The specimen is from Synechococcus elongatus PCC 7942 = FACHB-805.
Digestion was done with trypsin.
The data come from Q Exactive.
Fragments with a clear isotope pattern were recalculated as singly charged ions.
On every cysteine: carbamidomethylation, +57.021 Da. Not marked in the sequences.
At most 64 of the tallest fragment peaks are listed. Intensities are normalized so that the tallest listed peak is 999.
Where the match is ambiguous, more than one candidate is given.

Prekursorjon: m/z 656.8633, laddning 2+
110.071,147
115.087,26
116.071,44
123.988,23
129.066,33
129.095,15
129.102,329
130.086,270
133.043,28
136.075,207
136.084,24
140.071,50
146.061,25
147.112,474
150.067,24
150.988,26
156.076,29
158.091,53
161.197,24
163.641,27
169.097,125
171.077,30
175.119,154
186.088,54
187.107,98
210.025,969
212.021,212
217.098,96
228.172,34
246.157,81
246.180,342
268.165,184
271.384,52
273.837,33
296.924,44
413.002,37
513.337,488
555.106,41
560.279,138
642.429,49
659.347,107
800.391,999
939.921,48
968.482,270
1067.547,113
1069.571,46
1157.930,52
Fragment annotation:
m/z 147.112: y1 +K
m/z 246.180: y2 +V
m/z 513.337: y5 +PAV
m/z 800.391: b7
m/z 968.482: b9 +PA
m/z 1067.547: b10 +V
m/z 129.102: y1-H2O
m/z 130.086: y1-NH3
m/z 228.172: y2-H2O
m/z 169.097: int PA
m/z 268.165: int PAV
Top hit: QALRDTDPAVVK
Posterior probability: 90%
PTMs: none; Molecular formula: C56H97N17O19; Precursor error: -2.0 ppm; Explained intensity: 54%; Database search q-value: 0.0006; Neutral mass: 1311.712 Da; Order not shown by the fragments: Q1-D7, P8-A9